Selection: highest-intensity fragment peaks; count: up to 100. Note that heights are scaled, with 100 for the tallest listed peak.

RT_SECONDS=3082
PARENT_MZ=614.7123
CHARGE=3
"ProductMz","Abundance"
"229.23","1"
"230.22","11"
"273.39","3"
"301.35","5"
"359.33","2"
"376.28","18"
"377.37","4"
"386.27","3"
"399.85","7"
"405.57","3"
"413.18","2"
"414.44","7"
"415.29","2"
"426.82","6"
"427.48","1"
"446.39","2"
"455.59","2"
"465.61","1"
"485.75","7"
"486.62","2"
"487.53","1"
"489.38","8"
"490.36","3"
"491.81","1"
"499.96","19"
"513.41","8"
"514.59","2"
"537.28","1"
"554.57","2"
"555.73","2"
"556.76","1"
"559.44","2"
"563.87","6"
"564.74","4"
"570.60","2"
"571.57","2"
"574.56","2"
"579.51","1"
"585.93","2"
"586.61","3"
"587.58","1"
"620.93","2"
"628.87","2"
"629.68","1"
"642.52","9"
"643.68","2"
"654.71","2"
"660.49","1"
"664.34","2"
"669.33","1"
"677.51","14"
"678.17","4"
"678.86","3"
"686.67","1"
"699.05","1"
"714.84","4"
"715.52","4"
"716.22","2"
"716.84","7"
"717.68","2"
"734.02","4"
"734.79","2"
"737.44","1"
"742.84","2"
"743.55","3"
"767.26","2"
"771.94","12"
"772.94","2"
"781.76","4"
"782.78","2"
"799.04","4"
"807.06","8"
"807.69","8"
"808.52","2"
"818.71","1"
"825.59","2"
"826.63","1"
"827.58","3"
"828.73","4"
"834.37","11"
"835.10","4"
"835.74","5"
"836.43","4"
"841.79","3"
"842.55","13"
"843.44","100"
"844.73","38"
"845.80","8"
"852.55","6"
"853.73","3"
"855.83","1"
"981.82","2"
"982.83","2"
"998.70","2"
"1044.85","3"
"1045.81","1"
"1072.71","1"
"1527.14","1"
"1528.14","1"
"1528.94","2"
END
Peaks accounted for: 273.39 -> a1+ | 301.35 -> b1+ | 376.28 -> y1+ | 377.37 -> y1+ isotope | 399.85 -> b5++ | 414.44 -> b2+ | 415.29 -> b2+ isotope | 489.38 -> y2+ | 490.36 -> y2+ isotope | 499.96 -> b7++ | 513.41 -> b3+ | 514.59 -> b3+ isotope | 563.87 -> b8++ | 642.52 -> b4+ | 643.68 -> b4+ isotope | 677.51 -> b10++ | 734.02 -> b11++ | 771.94 -> y11++ | 827.58 -> y5-NH3+ | 844.73 -> y5+ | 845.80 -> y5+ isotope | 1044.85 -> y7+ | 1045.81 -> y7+ isotope
Ranked matches: {"(tmt)-AIVERAEQLNIK(tmt)": "99%"}
Modified residues: a TMT 6/10/11-plex tag on the N-terminus and a TMT 6/10/11-plex tag on K12 | Formula: C76[13C]8H146N20[15N]2O23 | Calculated monoisotopic mass: 1841.1140 Da | Matched intensity: 37% | Cleavages seen: 9 of 11 | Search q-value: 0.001 | Source protein: 60S ribosomal protein L32 (PECAL_2P07940, A0A8J2SJ03) | Location: 111-122

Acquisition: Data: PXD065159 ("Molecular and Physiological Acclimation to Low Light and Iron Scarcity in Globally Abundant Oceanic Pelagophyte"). The specimen is from Pelagomonas calceolata. Cell pellets lysed, proteins reduced, alkylated, trypsin digested, C18 desalted, TMT10plex labelled with pooled reference channels, five sets fractionated by high-pH C18 and analysed on an LTQ Orbitrap Velos. Conditions of this sample: strain: CCMP1756; material: cells; medium: Aquil synthetic seawater; mixed conditions: iron replete, deplete and resupply at high and low light, day and night, plus pooled reference; fraction: 3. Protein digestion was performed with trypsin. Instrument: LTQ Orbitrap Velos, CID. The fragment scans are low resolution (about ±0.5 m/z).